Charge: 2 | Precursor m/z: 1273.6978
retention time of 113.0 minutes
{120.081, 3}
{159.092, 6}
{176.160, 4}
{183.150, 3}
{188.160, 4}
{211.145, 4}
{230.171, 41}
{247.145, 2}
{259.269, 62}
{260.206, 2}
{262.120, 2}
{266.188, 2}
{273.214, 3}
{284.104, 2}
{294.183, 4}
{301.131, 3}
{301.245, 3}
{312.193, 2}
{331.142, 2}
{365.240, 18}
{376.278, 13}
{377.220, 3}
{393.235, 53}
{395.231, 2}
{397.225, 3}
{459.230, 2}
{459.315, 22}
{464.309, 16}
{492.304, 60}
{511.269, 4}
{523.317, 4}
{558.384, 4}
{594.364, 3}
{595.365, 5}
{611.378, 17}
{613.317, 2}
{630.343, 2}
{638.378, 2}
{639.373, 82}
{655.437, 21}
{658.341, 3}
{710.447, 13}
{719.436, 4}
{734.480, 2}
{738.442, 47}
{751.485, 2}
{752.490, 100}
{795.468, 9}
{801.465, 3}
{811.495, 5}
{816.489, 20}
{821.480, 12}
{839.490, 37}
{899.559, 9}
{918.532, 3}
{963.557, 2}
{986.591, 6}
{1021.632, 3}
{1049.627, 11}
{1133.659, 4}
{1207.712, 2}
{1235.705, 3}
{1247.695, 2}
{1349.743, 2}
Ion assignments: 376.278 y1; 523.317 y2; 719.436 y4; 816.489 y5; 963.557 y6; 393.235 b1; 492.304 b2; 639.373 b3; 738.442 b4; 839.490 b5; 1049.627 b7; 1235.705 b8; 1349.743 b9; 459.315 y2-CH4SO; 558.384 y3-CH4SO; 655.437 y4-CH4SO; 752.490 y5-CH4SO; 899.559 y6-CH4SO; 986.591 y7-CH4SO; 1133.659 y8-CH4SO; 821.480 b5-H2O; 918.532 b6-H2O; 365.240 a1; 464.309 a2; 611.378 a3; 710.447 a4; 811.495 a5; 1021.632 a7; 1207.712 a8; 183.150 int. PL-CO; 211.145 int. PL; 247.145 int. VF; 262.120 int. NF; 294.183 int. PPV; 301.131 int. WN; 312.193 int. TPL; 397.225 int. PLW; 511.269 int. PLWN; 658.341 int. PLWNF; 120.081 immonium F; 159.092 immonium W; 230.171 whole tag
Ranked matches:
1) [TMT6plex]-YVFVTPLWNFSFPPVM[Oxidation]K[TMT6plex]	99%
PTMs: a TMT 6/10/11-plex tag on the N-terminus, oxidation on M16 and a TMT 6/10/11-plex tag on K17
Molecular formula: C121[13C]8H186N22[15N]2O27S
Theoretical neutral mass: 2545.3849 Da
Precursor error: -1.5 ppm
Share of listed intensity explained: 85%
Measured neutral mass: 2545.381 Da
Residues the ladder does not order: P6-L7, F10-S11, P14-V15

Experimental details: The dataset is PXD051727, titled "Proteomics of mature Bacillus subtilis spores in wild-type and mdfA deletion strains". Sample organism: Bacillus subtilis PY79. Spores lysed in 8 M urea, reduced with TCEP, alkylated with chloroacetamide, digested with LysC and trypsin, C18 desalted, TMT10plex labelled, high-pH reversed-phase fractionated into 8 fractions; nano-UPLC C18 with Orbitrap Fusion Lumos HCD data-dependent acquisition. The sample: strain: PY79; material: mature spores; extract: high pH reversed-phase peptide fraction; fraction: 8. Protease for the digest: trypsin.